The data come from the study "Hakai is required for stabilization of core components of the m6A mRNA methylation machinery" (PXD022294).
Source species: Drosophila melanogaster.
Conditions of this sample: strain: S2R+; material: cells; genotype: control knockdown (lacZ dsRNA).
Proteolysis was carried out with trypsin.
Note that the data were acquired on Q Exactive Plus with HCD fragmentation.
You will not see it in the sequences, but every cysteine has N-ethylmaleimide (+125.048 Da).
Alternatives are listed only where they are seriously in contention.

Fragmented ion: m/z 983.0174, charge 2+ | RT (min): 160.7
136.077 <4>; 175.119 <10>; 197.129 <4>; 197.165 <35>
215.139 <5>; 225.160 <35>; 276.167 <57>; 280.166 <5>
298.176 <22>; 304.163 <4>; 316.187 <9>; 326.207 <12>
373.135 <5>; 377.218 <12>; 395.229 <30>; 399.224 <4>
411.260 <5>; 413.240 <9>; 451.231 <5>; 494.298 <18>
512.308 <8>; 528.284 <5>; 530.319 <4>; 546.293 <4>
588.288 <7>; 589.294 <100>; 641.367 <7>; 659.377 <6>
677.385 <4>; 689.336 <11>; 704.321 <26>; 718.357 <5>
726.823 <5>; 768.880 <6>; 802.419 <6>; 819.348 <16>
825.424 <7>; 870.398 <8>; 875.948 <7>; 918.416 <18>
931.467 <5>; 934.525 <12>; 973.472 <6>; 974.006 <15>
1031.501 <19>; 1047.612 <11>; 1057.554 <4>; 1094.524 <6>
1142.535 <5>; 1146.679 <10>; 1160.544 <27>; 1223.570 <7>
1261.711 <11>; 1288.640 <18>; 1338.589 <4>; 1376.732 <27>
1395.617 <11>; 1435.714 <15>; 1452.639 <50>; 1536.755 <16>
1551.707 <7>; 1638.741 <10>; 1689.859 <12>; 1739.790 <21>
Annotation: 175.119 is y1; 276.167 is y2; 589.294 is y5; 704.321 is y6; 819.348 is y7; 918.416 is y8; 1031.501 is y9; 1160.544 is y10; 1288.640 is y11; 1435.714 is y12; 718.357 is y12^2+; 1536.755 is y13; 768.880 is y13^2+; 825.424 is y14^2+; 875.948 is y15^2+; 215.139 is b2; 316.187 is b3; 530.319 is b5; 677.385 is b6; 934.525 is b8; 1047.612 is b9; 1146.679 is b10; 1261.711 is b11; 1376.732 is b12; 1689.859 is b15; 1142.535 is y10-18; 197.129 is b2-18; 298.176 is b3-18; 411.260 is b4-18; 512.308 is b5-18; 659.377 is b6-18; 974.006 is precursor-18^2+; 377.218 is int. TFK
Possible sequences:
1. LTTITFKELVDDPTDTR	probable, 90%
PTMs: none; Formula: C86H141N21O31; Calculated mass: 1964.0102 Da; Error: +5.1 ppm; Backbone bonds with an ion: 13 of 16; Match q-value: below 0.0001; Observed mass: 1964.020 Da; Order not shown by the fragments: L1-T2, P13-D15